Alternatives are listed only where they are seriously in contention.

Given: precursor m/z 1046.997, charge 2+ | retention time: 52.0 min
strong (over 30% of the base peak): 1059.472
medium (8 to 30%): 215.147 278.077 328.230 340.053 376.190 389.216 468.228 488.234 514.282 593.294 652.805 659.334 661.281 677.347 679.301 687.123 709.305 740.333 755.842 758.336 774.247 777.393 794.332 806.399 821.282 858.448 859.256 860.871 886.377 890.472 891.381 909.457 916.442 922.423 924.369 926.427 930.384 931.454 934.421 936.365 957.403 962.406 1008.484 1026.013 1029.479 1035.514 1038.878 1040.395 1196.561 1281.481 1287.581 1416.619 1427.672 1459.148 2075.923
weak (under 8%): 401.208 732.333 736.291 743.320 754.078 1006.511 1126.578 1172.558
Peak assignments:
- b5, 514.282
- b6-H2O, 659.334
- b6, 677.347
- y6, 679.301
- y7, 794.332
- b7, 806.399
- y16-NH3(2+), 860.871
- y8, 891.381
- y9, 962.406
- y10, 1059.472
- y11, 1172.558
- y12, 1287.581
- y13, 1416.619
Rank 1: EIIGTYEDIPAPDMNTDAK
P(correct): 0.99
Mods: none | Explained intensity: 34% | Bond coverage: 9 of 18 | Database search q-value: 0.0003 | Species: Chlamydomonas reinhardtii | Order not fixed by the main ion series: E1-T5, M14-K19

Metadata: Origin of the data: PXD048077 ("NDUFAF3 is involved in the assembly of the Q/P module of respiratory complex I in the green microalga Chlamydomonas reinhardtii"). The sample is from Chlamydomonas reinhardtii. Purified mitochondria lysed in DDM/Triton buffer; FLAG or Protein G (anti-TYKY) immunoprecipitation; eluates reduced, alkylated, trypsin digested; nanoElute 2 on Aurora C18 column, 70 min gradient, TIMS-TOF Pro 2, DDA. Digested with trypsin. The instrument was Q Exactive.